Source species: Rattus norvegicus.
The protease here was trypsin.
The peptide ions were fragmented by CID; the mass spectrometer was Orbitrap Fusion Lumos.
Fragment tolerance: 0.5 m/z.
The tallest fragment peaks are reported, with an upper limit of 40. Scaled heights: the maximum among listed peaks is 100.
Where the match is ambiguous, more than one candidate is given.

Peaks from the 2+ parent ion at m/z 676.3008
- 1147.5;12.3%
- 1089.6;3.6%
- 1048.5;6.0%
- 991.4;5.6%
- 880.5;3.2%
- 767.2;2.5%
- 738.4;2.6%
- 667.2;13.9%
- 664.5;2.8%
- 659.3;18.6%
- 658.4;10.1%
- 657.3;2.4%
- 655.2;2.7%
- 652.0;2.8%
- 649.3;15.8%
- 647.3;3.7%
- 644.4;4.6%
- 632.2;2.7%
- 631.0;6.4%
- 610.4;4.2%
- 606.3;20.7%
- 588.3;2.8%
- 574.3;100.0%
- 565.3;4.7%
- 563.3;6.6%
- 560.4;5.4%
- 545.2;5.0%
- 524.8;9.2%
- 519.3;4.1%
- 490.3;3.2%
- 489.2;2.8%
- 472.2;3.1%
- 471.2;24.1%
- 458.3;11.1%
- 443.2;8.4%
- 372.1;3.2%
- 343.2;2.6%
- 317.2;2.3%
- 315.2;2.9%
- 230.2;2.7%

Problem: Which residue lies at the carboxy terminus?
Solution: Tryptophan (W)

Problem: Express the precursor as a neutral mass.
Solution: 1350.587 Da = 2 × (m/z − 1.00728).

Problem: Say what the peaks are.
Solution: 519.3 [b2], 606.3 [b3], 991.4 [b7], 1048.5 [b8], 1147.5 [b9], 343.2 [y3-H2O], 657.3 [y6-H2O], 588.3 [b3-H2O], 659.3 [b4-H2O], 649.3 [a4], 667.2 [prec-H2O^2+]

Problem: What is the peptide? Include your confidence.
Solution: (+229.16)-C(+57.02)ESAPGC(+57.02)GVW 0.99

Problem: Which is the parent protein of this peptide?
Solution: Calnexin (Canx, P35565), residues 361 to 370.

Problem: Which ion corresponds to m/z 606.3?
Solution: The m/z 606.3 peak is b3, meaning the first 3 residues (CES), charge 1+.